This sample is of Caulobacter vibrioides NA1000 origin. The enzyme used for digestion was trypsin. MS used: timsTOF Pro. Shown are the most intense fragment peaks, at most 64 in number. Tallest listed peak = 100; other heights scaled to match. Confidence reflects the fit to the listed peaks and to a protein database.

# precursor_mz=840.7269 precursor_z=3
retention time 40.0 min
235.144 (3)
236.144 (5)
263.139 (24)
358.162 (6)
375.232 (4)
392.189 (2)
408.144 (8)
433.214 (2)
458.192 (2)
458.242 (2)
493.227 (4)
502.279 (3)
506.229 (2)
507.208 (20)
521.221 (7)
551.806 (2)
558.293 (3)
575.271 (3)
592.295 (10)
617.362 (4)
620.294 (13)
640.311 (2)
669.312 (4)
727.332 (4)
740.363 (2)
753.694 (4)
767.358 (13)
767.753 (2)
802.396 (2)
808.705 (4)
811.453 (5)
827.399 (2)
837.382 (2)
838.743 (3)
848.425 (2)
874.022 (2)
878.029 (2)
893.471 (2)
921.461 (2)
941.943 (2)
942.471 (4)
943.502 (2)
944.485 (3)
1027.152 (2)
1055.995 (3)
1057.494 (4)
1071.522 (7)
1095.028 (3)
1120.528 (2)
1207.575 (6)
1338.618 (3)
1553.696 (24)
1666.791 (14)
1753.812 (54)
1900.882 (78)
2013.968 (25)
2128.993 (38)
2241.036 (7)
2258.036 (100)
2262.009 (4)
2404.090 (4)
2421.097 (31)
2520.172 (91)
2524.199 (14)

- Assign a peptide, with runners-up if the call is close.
  VYEDLFSLTDEHEMGHIELSR
Assignment confidence: 0.99
Other candidates: -

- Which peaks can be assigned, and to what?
  y3 (375.232), y5 (617.362), y8 (942.471), y9 (1071.522), y11^2+ (669.312), y13 (1553.696), y14 (1666.791), y15 (1753.812), y16 (1900.882), y17 (2013.968), y18 (2128.993), y19 (2258.036), y20 (2421.097), b2 (263.139), b4 (507.208), b5 (620.294), b6 (767.358), y16-H2O^2+ (941.943), y18-H2O^2+ (1055.995), y19-H2O^2+ (1120.528), y20-NH3 (2404.090), b19-H2O (2241.036), a2 (235.144), a5 (592.295), p (2520.172), internal-EDL (358.162), internal-YEDL (521.221)

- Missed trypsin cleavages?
  Zero missed sites.

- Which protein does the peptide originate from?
  Coenzyme A biosynthesis bifunctional protein CoaBC (coaBC, A0A0H3CEG5), residues 58 to 78.

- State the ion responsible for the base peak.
  Peak at m/z 2258.036, assigned y19: the last 19 residues (EDLFSLTDEHEMGHIELSR), charge 1+.

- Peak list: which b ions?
  b2, b4, b5 and b6.